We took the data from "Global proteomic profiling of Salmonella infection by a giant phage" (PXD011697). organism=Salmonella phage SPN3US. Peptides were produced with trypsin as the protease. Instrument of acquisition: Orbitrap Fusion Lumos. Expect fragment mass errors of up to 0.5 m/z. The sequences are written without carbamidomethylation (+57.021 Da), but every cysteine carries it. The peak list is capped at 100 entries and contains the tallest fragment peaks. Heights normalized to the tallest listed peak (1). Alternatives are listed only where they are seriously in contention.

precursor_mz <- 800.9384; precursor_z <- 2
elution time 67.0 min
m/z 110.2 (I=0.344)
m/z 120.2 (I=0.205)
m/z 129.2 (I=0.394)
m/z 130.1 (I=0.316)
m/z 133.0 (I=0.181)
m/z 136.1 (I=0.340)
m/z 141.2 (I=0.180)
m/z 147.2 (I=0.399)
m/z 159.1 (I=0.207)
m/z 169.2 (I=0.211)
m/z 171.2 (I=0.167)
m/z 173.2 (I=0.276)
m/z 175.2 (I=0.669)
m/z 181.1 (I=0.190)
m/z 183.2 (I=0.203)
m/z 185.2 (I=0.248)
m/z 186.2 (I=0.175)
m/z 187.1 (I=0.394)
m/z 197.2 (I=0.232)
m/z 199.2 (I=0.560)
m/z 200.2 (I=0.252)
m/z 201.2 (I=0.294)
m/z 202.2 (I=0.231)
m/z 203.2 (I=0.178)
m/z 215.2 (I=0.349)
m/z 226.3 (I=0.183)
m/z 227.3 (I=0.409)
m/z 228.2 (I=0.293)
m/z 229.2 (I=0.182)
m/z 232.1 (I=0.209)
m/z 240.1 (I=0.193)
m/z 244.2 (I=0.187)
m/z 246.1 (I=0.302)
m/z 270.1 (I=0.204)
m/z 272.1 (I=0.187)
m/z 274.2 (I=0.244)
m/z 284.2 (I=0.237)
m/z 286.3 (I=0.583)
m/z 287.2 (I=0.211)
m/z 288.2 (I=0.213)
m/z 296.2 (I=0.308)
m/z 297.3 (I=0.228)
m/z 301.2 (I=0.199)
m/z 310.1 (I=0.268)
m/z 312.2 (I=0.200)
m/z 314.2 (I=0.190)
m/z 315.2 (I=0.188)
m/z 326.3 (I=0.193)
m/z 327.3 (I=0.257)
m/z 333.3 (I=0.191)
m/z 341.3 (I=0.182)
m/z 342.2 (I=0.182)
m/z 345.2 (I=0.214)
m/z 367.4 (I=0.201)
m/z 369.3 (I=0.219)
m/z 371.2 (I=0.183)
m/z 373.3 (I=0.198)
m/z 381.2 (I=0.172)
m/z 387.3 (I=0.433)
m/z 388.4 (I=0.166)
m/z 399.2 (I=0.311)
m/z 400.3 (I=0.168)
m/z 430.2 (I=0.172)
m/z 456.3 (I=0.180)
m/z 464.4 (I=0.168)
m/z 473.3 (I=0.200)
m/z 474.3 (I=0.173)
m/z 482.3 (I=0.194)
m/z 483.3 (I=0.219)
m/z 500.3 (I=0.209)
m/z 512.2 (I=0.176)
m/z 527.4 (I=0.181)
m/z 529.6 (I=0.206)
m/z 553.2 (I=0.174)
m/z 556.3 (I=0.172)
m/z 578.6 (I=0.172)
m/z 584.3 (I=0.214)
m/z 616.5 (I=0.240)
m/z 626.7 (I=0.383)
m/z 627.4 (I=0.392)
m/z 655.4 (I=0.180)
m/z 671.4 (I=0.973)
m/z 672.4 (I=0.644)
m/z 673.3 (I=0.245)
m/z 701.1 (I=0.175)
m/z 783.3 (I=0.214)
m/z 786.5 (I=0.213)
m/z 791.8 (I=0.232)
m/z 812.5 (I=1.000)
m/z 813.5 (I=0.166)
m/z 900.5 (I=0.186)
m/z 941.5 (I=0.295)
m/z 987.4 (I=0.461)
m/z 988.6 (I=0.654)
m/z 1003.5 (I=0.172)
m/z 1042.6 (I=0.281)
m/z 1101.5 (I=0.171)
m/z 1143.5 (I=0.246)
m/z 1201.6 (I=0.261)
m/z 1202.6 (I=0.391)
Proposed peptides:
  LICATTEPVGSALLR, 90%
Modifications: only the fixed ones | Intensity explained: 17% | Measured neutral mass: 1599.862 Da | Order taken from the database: A4-T6, P8-V9, G10-L13
Assigned peaks: 175.2: y1 | 199.2: a2 | 227.3: b2 | 288.2: y2 | 369.3: b3-18 | 387.3: b3 | 616.5: y6 | 812.5: y8 | 813.5: y8 M+1 | 941.5: y9 | 1042.6: y10 or b10